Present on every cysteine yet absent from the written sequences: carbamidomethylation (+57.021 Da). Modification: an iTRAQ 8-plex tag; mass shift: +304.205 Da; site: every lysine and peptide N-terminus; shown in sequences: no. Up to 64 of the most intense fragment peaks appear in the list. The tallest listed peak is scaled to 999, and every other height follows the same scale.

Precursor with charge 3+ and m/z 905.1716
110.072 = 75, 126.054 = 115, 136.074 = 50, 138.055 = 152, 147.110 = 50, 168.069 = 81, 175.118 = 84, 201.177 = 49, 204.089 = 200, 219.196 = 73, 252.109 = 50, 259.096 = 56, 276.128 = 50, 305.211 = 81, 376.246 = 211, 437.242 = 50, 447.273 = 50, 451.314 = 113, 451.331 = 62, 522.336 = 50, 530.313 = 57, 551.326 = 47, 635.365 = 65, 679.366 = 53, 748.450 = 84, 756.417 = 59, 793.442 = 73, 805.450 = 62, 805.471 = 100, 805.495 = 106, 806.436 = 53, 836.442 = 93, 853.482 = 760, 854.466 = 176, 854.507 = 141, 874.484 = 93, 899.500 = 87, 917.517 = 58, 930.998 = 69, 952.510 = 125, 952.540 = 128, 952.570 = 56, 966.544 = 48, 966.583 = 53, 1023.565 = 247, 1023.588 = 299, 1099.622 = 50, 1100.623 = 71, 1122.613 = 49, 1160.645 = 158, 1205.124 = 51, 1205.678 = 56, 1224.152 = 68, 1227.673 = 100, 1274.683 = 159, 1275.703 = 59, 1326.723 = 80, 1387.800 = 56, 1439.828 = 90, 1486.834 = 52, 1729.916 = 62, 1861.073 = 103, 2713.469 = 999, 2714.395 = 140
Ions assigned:
y1+	175.118
y6+	756.417
y7+	853.482
y8+	966.544
y9+	1023.588
y10+	1160.645
y11+	1274.683
y13+	1486.834
b1+	376.246
b4+	635.365
b5+	748.450
b6+	805.471
b7+	952.540
b8+	1099.622
b9+	1227.673
b10+	1326.723
b11+	1439.828
b14++	874.484
b20++	1205.678
y7-NH3+	836.442
b14-H2O+	1729.916
parent-NH3+++	899.500
int NH	252.109
int IPPE	437.242
int PPELLE	679.366
imm H	110.072
cleaved tag	305.211
Ranking:
- AASTIGFFQVINHGIPPELLER, probability 99%
Chemical formula: C118[13C]7H197N32[15N]O34
Theoretical neutral mass: 2712.4906 Da
Error: +0.9 ppm
Explained intensity: 44%
Bonds covered: 16 of 21
Measured neutral mass: 2712.493 Da
Stretches of unproven order: A2-T4, P17-L20

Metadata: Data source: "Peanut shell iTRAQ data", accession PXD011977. Biological source: Arachis hypogaea. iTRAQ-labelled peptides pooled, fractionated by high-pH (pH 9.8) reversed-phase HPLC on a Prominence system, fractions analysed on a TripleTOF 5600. Experimental condition: run type: fraction series; material: shell; extract: high-pH reversed-phase peptide fraction; itraq channels: mixed treatment conditions. Enzyme used for proteolysis: trypsin. The mass spectrometer was TripleTOF 5600.